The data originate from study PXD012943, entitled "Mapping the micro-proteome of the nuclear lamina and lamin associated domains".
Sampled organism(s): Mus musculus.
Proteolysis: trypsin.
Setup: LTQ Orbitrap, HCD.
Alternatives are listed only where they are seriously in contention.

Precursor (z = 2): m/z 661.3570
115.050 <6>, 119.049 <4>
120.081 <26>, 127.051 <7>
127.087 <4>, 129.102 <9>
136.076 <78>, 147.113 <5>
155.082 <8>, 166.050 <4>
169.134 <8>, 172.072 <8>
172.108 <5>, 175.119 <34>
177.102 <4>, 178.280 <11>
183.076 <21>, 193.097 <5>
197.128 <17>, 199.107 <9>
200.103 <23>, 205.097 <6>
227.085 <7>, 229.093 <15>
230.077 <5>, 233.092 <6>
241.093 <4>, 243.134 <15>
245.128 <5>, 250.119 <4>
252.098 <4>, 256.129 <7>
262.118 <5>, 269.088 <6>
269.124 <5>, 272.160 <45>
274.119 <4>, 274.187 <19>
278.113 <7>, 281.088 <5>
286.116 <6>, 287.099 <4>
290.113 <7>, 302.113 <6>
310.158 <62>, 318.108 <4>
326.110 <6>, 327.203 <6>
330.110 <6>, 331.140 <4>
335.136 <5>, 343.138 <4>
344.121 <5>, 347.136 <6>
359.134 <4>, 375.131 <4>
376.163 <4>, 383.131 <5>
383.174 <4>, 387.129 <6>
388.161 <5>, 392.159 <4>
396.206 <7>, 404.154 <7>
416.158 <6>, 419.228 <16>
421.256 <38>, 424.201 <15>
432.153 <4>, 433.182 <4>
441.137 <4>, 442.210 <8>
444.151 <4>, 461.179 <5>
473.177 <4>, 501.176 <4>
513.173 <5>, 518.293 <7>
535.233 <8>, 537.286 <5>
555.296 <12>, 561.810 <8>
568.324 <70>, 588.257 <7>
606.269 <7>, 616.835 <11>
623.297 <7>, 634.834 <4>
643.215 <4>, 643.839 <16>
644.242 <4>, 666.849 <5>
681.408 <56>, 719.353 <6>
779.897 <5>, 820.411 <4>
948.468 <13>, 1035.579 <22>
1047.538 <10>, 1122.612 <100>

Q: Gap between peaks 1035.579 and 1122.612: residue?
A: Delta = 87.033; match: serine (S) (residue mass 87.032).

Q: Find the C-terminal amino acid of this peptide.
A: Residue: arginine (R).

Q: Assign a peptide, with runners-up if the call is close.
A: AQSK(bio)IFFVR
Confidence in the match: good, 90%

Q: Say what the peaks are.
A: y_1 +R (175.12), y_2 +V (274.19), y_3 +F (421.26), y_4 +F (568.32), y_5 +I (681.41), y_6 +K(bio) (1035.58), y_6++ (518.29), y_7 +S (1122.61), y_7++ (561.81), b_2 +AQ (200.10), y_8-H2O++ (616.84), b_2-NH3 (183.08), b_3-H2O (269.12), b_4-H2O (623.30), a_2 (172.11), internal-SK(bio)I-H2O (537.29), internal-SK(bio)I (555.30), F immonium (120.08)